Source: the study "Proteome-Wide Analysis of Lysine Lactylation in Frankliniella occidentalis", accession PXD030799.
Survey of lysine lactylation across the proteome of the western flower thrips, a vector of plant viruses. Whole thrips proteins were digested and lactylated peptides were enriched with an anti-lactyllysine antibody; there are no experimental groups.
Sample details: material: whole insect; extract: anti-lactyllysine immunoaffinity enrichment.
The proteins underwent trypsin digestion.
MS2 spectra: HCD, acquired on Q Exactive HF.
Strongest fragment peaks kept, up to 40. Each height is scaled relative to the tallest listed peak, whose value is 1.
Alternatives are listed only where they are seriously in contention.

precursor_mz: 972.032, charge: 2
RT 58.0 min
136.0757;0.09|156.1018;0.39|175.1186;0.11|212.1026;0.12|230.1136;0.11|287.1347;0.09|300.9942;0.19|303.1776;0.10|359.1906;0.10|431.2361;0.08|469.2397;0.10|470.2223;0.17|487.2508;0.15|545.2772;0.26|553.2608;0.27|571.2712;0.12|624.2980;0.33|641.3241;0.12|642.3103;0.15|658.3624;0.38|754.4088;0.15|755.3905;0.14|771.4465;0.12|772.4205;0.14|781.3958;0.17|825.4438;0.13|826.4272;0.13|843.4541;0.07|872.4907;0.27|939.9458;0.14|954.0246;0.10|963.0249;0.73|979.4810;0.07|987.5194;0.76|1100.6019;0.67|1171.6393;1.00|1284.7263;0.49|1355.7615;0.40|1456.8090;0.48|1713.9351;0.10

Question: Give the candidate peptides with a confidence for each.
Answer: QTGK(+72.02)TALAIDTIINQQR [0.90]

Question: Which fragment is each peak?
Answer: 175.1186 -> y1; 212.1026 -> b2-18; 230.1136 -> b2; 287.1347 -> b3; 303.1776 -> y2; 359.1906 -> TGK(+72.02) internal; 431.2361 -> y3; 469.2397 -> b4-18; 470.2223 -> b4-17; 487.2508 -> b4; 545.2772 -> y4; 571.2712 -> b5-17; 641.3241 -> b6-18; 642.3103 -> b6-17; 658.3624 -> y5; 754.4088 -> b7-18; 755.3905 -> b7-17; 771.4465 -> y6; 772.4205 -> b7; 825.4438 -> b8-18; 826.4272 -> b8-17; 843.4541 -> b8; 872.4907 -> y7; 963.0249 -> precursor-18^2; 987.5194 -> y8; 1100.6019 -> y9; 1171.6393 -> y10; 1284.7263 -> y11; 1355.7615 -> y12; 1456.8090 -> y13; 1713.9351 -> y15

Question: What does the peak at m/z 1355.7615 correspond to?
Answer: mz=1355.7615; ion=y12; description=the last 12 residues (ALAIDTIINQQR), charge 1+